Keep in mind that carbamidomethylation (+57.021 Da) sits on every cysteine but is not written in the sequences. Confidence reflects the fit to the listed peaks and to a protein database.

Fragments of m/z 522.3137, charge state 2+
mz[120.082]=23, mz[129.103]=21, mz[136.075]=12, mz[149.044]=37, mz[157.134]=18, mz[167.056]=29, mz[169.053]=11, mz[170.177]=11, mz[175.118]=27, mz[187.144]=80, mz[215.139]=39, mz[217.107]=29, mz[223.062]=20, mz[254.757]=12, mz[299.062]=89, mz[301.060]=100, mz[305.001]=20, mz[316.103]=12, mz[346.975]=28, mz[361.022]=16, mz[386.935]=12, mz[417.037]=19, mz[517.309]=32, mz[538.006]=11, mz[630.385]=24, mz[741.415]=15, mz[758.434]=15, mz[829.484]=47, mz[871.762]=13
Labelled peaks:
175.118 y1
517.309 y5
630.385 y6
829.484 y8
215.139 b2
741.415 y7-17
187.144 a2
Call: TLAQLAVATR - fairly high
Modifications: none
Elemental formula: C45H82N14O14
Calculated mass: 1042.6135 Da
Error: -0.6 ppm
Explained intensity: 32%
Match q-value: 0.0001
Protein's organism: Mycobacterium tuberculosis
Observed mass: 1042.613 Da
Residues the ladder does not order: T1-L2, A3-Q4, A6-T9

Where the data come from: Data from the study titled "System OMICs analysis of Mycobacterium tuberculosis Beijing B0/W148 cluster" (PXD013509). The biological material was derived from Mycobacterium tuberculosis. Cells grown statically in Middlebrook 7H9 with OADC, bead-beating lysis, SDS/DTT, 1D SDS-PAGE, in-gel trypsin digestion (fractionated or total load), C18 cleanup; nano-LC C18 with Q Exactive HF, data-dependent top-25 HCD. Recorded for this sample: material: cells; medium: Middlebrook 7H9 with OADC; extract: whole-cell lysate, in-gel trypsin digest. Proteins were subjected to digestion with trypsin.